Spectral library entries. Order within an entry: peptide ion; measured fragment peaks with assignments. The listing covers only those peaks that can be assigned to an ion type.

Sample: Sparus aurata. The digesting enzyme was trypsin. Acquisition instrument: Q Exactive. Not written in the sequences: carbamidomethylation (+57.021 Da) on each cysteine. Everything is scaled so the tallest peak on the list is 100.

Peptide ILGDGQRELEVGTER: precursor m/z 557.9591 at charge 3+
723.348	100 <y13^2>;
779.890	47 <y14^2>;
637.324	43 <y11^2>;
199.179	40 <a2>;
129.102	23 <int. VG-CO>;
175.118	22 <y1>;
227.174	11 <b2>;
201.122	8 <int. EV-CO>;
561.296	7 <y5>;
462.228	7 <y4>;
215.138	5 <int. EL-CO>;
229.117	5 <int. EV>;
694.837	5 <y12^2>;
714.839	4 <y13-NH3^2>;
158.092	4 <y1-NH3>;
714.345	4 <y13-H2O^2>;
690.337	4 <y6>;
932.462	3 <y8>;
258.143	3 <int. VGT>;
771.384	3 <y14-NH3^2>;
157.096	3 <int. VG>;
243.133	3 <int. EL>;
803.422	3 <y7>
Probability: 99%

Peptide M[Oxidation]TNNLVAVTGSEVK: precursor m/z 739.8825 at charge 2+
790.424	100 <y8>;
129.102	89 <y1-H2O>;
889.493	85 <y9>;
147.112	67 <y1>;
620.321	48 <y6>;
246.180	35 <y2>;
130.085	31 <y1-NH3>;
1002.575	29 <y10>;
719.388	28 <y7>;
185.091	23 <b2-CH4SO>;
249.088	22 <b2>;
519.272	22 <y5>;
1116.614	20 <y11>;
477.172	18 <b4>;
590.257	18 <b5>;
102.055	17 <E immonium>;
342.176	16 <int. NNL>;
104.053	15 <M immonium>;
1230.657	14 <y12>
Probability: 99%

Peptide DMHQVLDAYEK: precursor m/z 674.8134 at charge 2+
110.071	100 <H immonium>;
129.102	74 <y1-H2O>;
147.112	70 <y1>;
136.075	55 <Y immonium>;
551.778	52 <y9^2>;
384.132	46 <b3>;
130.086	44 <y1-NH3>;
512.190	35 <b4>;
258.144	35 <y2-H2O>;
104.053	35 <M immonium>;
837.432	30 <y7>;
276.154	30 <y2>;
510.254	30 <y4>;
102.055	28 <E immonium>;
965.490	22 <y8>;
611.258	22 <b5>;
366.121	21 <b3-H2O>;
738.364	21 <y6>;
101.071	20 <Q immonium>;
910.404	19 <b8>;
266.124	17 <int. HQ>;
439.216	16 <y3>;
948.464	15 <y8-NH3>;
625.279	15 <y5>;
839.369	13 <b7>;
219.079	13 <a2>;
269.106	12 <int. MH>
Probability: 99%

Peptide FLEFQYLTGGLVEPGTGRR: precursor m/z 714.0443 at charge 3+
233.164	100 <a2>;
940.485	74 <y17^2>;
875.964	67 <y16^2>;
738.400	58 <y14^2>;
261.159	49 <b2>;
802.429	38 <y15^2>;
656.868	35 <y13^2>;
600.327	32 <y12^2>;
643.362	28 <y6>;
390.201	21 <b3>;
793.918	21 <y15-NH3^2>;
175.118	20 <y1>;
549.803	16 <y11^2>;
276.134	15 <int. FQ>;
201.123	15 <int. VE-CO>;
215.138	14 <int. LT>;
931.481	14 <y17-H2O^2>;
626.336	14 <y6-NH3>;
322.185	13 <y6^2>;
243.133	12 <int. LE>;
997.027	11 <y18^2>;
387.165	11 <int. EFQ-H2O>;
187.144	11 <int. LT-CO>;
249.123	9 <int. EF-CO>;
259.107	9 <int. EF-H2O>;
171.112	8 <int. GL>;
229.118	8 <int. VE>;
197.128	7 <int. LT-H2O>;
1182.620	7 <y12-NH3>;
277.118	7 <int. EF>;
405.176	7 <int. EFQ>;
755.380	6 <y7-NH3>;
793.423	6 <y15-H2O^2>;
854.447	6 <y8-NH3>;
216.097	5 <int. TGG>;
155.081	5 <int. PG>
Probability: 99%

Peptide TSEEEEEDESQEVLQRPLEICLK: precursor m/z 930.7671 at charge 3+
979.002	100 <y16^2>;
1108.042	90 <y18^2>;
1043.525	88 <y17^2>;
1172.564	86 <y19^2>;
921.991	77 <y15^2 13C>;
856.968	72 <y14^2>;
300.117	69 <b3-H2O>;
921.491	54 <y15^2>;
1164.056	52 <y19-NH3^2>;
420.224	51 <y3>;
1237.084	47 <y20^2>;
635.869	41 <y10^2 13C>;
533.309	37 <y4>;
357.175	36 <int. QEV>;
1099.033	36 <y18-H2O^2>;
635.368	34 <y10^2>;
370.122	33 <int. EEE-H2O>;
1028.585	32 <y8>;
1035.015	29 <y17-NH3^2>;
872.488	29 <y7>;
447.170	27 <b4>;
684.901	27 <y11^2>;
318.128	25 <b3>;
576.211	25 <b5>;
340.185	24 <int. PLE>;
388.133	24 <int. EEE>;
749.425	24 <y12^2>;
429.160	23 <b4-H2O>
Probability: 99%

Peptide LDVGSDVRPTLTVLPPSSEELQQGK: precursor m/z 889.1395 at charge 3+
1199.583	100 <y11>;
600.295	91 <y11^2>;
1466.811	43 <b14>;
1102.530	31 <y10>;
1353.729	24 <b13>;
618.828	19 <b12-H2O^2>;
1438.816	18 <a14>;
1254.661	13 <b12>;
1236.651	12 <b12-H2O>;
627.834	11 <b12^2>;
551.769	11 <y10^2>;
1005.479	9 <y9>;
229.117	9 <b2>;
1325.734	8 <a13>;
909.472	6 <b18-NH3^2>;
627.258	6 <int. PPSSEE>;
1182.564	6 <y11-NH3>;
1312.665	5 <y12>;
204.133	5 <y2>;
842.433	5 <b8>;
668.359	5 <b13-H2O^2>;
201.122	5 <a2>;
332.191	5 <y3>;
918.446	5 <y8>;
573.332	5 <y5>;
328.185	4 <b3>;
1181.572	4 <y11-H2O>;
1153.614	4 <b11>;
591.784	4 <y11-NH3^2>;
1125.620	4 <a11>;
677.367	4 <b13^2>;
702.375	3 <y6>;
315.164	3 <y3-NH3>;
460.249	3 <y4>;
1040.530	3 <b10>;
498.216	3 <int. PPSSE>;
577.310	3 <b11^2>;
443.221	3 <y4-NH3>;
395.227	3 <int. LPPS>;
587.263	2 <b6>;
1169.610	2 <y22^2>;
282.143	2 <int. PPS>
Probability: 99%